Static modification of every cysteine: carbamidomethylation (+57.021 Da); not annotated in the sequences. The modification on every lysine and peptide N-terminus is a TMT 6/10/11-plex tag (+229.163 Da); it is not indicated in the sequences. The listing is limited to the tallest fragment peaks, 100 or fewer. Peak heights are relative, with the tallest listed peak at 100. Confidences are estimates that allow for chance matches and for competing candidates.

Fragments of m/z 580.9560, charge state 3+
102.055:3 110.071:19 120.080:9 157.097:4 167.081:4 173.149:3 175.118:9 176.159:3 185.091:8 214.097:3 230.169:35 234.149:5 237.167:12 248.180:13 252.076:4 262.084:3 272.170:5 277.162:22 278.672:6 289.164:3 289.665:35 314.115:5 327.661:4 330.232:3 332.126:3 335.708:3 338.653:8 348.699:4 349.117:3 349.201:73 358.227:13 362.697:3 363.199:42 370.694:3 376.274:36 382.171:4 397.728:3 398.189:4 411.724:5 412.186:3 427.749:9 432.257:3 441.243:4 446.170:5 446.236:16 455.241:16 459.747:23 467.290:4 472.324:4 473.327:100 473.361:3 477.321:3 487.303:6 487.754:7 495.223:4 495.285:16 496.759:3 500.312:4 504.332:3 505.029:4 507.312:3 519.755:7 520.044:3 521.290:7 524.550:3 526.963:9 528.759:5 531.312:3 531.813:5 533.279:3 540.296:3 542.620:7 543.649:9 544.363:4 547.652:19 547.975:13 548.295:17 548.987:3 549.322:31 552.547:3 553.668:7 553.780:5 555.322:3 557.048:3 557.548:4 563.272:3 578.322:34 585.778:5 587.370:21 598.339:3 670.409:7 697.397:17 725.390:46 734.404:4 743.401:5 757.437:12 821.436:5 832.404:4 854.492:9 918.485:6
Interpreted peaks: y1 = 376.274, y2 = 473.327, y2^2+ = 237.167, y3 = 587.370, y4 = 734.404, y5 = 821.436, y6 = 918.485, y6^2+ = 459.747, y7^2+ = 533.279, b1 = 358.227, b2 = 495.285, b3^2+ = 338.653, b4^2+ = 412.186, y4-CH4SO = 670.409, y5-CH4SO = 757.437, y6-CH4SO = 854.492, y6-CH4SO^2+ = 427.749, b3-H3PO4 = 578.322, b3-H3PO4^2+ = 289.665, b4-H3PO4 = 725.390, b4-H3PO4^2+ = 363.199, b5-H3PO4^2+ = 411.724, b6-H3PO4^2+ = 455.241, b6-H2O^2+ = 495.223, b7-H3PO4^2+ = 528.759, b8-H3PO4^2+ = 585.778, a1 = 330.232, a2 = 467.290, parent-H3PO4^3+ = 548.295, int(PS-CO) = 157.097, int(PS-H2O) = 167.081, int(PS) = 185.091, int(M(+15.99)N) = 262.084, int(PSM(+15.99)-H2O) = 314.115, int(PSM(+15.99)) = 332.126, int(SM(+15.99)N) = 349.117, int(PSM(+15.99)N) = 446.170, H immonium = 110.071, F immonium = 120.080, intact tag = 230.169
Candidates, best first:
#1 QHT(+79.97)FPSM(+15.99)NPK - 99%
Precursor error: -0.6 ppm | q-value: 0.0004 | Source protein: F-BAR domain only protein 2 isoform X1 (fcho2, A0AC58JJ61) | Measured neutral mass: 1739.846 Da | Residues the ladder does not order: none

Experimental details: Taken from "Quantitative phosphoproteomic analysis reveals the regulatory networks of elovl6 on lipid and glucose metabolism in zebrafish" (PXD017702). Sample organism: Danio rerio. The sample: material: liver; extract: IMAC phosphopeptide enrichment; tmt mix: wild type and elovl6 knockout livers. Protease used: trypsin. Spectra were acquired by HCD fragmentation; the instrument was Q Exactive Plus.